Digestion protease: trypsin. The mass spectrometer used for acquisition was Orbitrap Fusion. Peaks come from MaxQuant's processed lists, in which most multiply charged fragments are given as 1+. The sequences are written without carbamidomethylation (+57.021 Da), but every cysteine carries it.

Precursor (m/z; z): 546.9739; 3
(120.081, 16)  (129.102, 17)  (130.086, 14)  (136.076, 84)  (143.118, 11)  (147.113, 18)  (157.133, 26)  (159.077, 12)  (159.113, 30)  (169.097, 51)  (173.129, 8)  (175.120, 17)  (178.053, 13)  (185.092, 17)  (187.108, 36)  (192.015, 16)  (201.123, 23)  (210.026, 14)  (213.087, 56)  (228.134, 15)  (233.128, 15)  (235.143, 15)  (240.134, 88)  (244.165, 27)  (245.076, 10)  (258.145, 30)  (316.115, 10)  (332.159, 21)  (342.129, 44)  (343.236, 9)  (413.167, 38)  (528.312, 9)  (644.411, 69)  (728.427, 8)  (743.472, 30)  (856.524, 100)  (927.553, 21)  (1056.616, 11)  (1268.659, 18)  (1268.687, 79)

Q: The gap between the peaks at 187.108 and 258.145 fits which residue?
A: Here the gap is 71.037, a match for alanine (A) with its residue mass of 71.037.

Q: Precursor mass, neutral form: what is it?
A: Take the m/z, subtract 1.00728, multiply what remains by 3, and you get 1637.900 Da.

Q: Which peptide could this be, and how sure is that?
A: VSAIPDEAPTELLRK
Conf.: 99%

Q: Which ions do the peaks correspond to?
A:
147.11 y(1)+ +K
856.52 y(7)+
927.55 y(8)+ +A
1056.62 y(9)+ +E
1268.69 y(11)+ +PD
187.11 b(2)+ +VS
258.15 b(3)+ +A
129.10 y(1)-H2O+
130.09 y(1)-NH3+
169.10 b(2)-H2O+
240.13 b(3)-H2O+
159.11 a(2)+
159.08 int SA
185.09 int PD-CO
213.09 int PD
245.08 int DE
316.12 int DEA
342.13 int PDE
413.17 int PDEA

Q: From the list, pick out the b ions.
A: b2 and b3.